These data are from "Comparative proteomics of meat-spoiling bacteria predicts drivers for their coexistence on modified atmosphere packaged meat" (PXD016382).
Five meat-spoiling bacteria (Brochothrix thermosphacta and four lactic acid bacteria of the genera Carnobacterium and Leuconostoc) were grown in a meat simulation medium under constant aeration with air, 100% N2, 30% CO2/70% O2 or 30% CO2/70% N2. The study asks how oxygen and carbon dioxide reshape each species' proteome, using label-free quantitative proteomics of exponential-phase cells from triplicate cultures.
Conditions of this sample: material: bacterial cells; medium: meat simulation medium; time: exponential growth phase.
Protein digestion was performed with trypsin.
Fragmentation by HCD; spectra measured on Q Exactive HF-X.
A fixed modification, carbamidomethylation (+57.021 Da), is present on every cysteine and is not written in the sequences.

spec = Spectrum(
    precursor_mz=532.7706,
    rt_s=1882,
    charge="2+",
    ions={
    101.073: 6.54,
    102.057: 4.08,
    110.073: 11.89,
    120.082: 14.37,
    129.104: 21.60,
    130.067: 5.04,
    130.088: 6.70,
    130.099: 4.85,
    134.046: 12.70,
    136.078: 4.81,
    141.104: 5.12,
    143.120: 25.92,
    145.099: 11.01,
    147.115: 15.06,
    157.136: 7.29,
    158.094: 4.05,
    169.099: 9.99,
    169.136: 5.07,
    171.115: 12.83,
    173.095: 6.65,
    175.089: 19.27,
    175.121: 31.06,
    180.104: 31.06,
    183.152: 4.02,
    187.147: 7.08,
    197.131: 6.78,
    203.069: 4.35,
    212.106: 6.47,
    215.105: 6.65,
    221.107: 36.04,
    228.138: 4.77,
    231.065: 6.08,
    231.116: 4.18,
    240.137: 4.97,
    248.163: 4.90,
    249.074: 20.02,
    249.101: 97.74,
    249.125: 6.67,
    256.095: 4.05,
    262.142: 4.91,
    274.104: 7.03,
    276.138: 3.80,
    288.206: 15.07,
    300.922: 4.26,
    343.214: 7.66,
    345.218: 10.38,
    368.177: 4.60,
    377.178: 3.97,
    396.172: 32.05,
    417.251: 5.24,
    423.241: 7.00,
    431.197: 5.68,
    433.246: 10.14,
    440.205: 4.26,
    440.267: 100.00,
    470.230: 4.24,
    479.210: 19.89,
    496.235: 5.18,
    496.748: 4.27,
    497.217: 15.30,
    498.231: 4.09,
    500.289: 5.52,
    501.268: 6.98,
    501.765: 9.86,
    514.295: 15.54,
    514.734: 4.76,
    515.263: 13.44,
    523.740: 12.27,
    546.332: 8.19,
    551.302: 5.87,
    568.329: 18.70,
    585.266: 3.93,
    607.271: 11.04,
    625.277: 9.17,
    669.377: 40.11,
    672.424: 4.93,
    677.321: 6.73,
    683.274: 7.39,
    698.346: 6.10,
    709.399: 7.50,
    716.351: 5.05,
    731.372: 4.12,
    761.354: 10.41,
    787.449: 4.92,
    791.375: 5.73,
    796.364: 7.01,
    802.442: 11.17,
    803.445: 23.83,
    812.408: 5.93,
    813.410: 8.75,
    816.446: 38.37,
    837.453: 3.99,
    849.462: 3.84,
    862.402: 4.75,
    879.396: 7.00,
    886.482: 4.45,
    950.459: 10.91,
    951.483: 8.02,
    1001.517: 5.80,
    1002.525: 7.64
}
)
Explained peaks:
| m/z | ion |
|---|---|
| 175.12 | y_1 |
| 343.21 | y_3 |
| 440.27 | y_4 |
| 568.33 | y_5 |
| 669.38 | y_6 |
| 816.45 | y_7 |
| 249.10 | b_2 |
| 396.17 | b_3 |
| 497.22 | b_4 |
| 625.28 | b_5 |
| 158.09 | y_1-NH3 |
| 423.24 | y_4-NH3 |
| 551.30 | y_5-NH3 |
| 479.21 | b_4-H2O |
| 607.27 | b_5-H2O |
| 221.11 | a_2 |
| 368.18 | a_3 |
| 141.10 | int(PA-CO) |
| 169.10 | int(PA) |
| 231.12 | int(FT-H2O) |
| 249.13 | int(FT) |
| 101.07 | Imm-Q |
| 110.07 | Imm-H |
| 120.08 | Imm-F |
Candidate peptides:
1. (-17.03)-QHFTQPPAR | 90%
Molecular formula: C48H69N15O13
Precursor error: +6.3 ppm
Share of listed intensity explained: 46%
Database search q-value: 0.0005
Stretches of unproven order: Q1-H2, P7-A8
Likely interfering peptide: LNQYIGQTK, charge 2, m/z 532.80; its peaks: y_1 147.12, b_2 228.14, y_2 248.16, y_4 433.25, y_5 546.33, y_6 709.40, y_7 837.45